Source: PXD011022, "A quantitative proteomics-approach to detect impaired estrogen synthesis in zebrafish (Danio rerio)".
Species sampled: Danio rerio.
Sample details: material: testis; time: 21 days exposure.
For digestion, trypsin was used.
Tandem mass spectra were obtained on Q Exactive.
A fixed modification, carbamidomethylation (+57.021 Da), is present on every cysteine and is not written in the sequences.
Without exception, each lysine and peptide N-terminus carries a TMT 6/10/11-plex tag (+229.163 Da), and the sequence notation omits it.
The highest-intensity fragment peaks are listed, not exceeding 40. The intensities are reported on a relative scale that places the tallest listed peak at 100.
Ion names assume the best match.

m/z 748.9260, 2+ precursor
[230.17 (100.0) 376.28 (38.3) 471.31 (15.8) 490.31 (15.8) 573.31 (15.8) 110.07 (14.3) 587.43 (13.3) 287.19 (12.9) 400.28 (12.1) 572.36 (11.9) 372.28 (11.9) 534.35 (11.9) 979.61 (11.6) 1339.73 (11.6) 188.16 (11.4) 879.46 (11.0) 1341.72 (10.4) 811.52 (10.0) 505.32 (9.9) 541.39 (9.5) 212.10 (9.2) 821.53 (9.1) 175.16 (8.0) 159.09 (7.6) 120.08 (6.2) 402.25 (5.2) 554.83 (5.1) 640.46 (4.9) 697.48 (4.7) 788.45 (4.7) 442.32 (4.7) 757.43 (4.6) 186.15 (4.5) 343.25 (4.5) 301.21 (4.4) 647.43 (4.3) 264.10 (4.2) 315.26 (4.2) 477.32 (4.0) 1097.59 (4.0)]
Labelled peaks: y1 = 376.28 | y2 = 505.32 | y7 = 1097.59 | b1 = 287.19 | b2 = 400.28 | b3 = 471.31 | b4 = 572.36 | b6 = 879.46 | a2 = 372.28 | immonium F = 120.08 | cleaved tag = 230.17
First choice: GLATFCLEK [very high]
PTMs: only the fixed ones; Formula: C62[13C]8H115N13[15N]2O18S; Calculated monoisotopic mass: 1495.8474 Da; Error: -6.7 ppm; Matched intensity: 50%; Bonds covered: 7 of 8; Neutral mass: 1495.837 Da; Residues the ladder does not order: F5-C6